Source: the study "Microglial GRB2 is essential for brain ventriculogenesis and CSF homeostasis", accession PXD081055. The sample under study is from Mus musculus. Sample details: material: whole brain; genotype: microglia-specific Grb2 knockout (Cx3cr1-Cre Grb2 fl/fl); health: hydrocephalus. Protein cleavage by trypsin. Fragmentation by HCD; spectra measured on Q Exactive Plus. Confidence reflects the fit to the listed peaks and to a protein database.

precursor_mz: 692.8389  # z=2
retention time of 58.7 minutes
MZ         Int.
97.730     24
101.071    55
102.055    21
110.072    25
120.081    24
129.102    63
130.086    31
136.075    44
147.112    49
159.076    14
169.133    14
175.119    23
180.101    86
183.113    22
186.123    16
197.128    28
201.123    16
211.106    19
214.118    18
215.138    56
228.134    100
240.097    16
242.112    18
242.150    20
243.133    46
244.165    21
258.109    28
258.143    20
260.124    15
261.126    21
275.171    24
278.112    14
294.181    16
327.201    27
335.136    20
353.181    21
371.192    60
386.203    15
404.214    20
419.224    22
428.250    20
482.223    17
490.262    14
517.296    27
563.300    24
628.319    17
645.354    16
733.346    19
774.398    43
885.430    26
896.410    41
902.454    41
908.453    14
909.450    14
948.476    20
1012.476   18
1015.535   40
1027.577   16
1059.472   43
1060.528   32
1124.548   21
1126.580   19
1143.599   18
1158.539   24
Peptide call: TGTLTQNEM(+15.99)VFK
Match probability: 0.90
Other contenders: -
Molecular formula: C59H97N15O21S
Precursor mass error: -5.2 ppm
Matched intensity: 19%
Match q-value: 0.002
Stretches of unproven order: T1-G2, T5-V10
What each peak is:
101.071 → imm(Q)
102.055 → imm(E)
120.081 → imm(F)
129.102 → y1-18
130.086 → y1-17
147.112 → y1
159.076 → b2
242.112 → b3-18
260.124 → b3
294.181 → y2
948.476 → y8-64
1012.476 → y8